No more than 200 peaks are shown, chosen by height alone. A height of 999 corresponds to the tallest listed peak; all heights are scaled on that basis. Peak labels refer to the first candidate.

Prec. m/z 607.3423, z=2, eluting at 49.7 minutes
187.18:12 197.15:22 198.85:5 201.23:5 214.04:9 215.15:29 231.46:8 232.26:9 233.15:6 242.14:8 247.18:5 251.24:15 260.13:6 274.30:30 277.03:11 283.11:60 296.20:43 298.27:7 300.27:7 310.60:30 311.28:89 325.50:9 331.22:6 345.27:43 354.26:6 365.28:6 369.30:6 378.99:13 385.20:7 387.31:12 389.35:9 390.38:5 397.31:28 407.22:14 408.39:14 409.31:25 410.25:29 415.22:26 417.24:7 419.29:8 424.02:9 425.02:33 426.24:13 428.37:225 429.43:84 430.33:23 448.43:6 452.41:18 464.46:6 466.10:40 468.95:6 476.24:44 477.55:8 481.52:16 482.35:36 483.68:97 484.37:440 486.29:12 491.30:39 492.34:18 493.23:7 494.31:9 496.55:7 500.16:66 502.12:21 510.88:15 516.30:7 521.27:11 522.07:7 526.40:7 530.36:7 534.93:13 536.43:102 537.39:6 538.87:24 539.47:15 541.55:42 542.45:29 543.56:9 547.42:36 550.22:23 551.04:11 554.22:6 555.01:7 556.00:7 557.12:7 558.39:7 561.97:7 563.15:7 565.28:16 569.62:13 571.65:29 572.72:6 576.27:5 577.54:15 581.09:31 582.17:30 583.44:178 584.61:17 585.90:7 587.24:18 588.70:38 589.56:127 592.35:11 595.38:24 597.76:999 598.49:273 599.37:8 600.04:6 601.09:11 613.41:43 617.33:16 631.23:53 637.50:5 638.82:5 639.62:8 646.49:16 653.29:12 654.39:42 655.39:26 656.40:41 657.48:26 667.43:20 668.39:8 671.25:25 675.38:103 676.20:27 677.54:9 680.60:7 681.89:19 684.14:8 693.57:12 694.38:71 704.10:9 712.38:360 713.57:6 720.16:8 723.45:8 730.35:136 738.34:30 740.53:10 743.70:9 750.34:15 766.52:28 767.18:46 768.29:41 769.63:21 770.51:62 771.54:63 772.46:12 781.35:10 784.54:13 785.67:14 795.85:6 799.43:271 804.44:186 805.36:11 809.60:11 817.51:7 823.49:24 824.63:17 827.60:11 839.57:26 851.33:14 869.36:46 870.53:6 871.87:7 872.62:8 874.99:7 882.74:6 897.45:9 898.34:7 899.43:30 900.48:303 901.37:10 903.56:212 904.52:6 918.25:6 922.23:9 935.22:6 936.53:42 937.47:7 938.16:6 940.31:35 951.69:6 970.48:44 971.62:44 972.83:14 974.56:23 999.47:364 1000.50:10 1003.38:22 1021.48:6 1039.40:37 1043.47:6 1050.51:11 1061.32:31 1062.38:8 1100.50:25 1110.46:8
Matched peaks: 197.15 b2-H2O, 215.15 b2, 296.20 b3-H2O, 397.31 b4-H2O, 415.22 b4, 484.37 y4, 583.44 y5, 584.61 y5 iso1, 598.49 precursor-H2O^2, 613.41 b6-H2O, 631.23 b6, 694.38 y6-H2O, 712.38 y6, 713.57 y6 iso1, 730.35 b7, 799.43 y7, 900.48 y8, 901.37 y8 iso1, 974.56 b9, 999.47 y9, 1000.50 y9 iso1, 1100.50 y10
Best candidate: ITVTSEVPFSK(+6) (confidence 99%)
Calculated mass: 1212.6697 Da | Mass error: +0.3 ppm | Share of listed intensity explained: 35% | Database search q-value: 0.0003 | Protein match: Large ribosomal subunit protein eL22 (Rpl22, P67984) | Organism: Mus musculus | Measured neutral mass: 1212.670 Da | Residues the ladder does not order: P8-F9, S10-K11

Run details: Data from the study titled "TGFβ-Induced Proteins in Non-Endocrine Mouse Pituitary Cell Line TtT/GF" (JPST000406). Sample from Mus musculus. The sample: strain: TtT/GF; material: cultured cells; silac mix: vehicle (light) and TGFβ (heavy); fraction: fraction 10. Enzyme used for proteolysis: trypsin. MS/MS acquired on LTQ Orbitrap. Expect fragment mass errors of up to 0.5 m/z.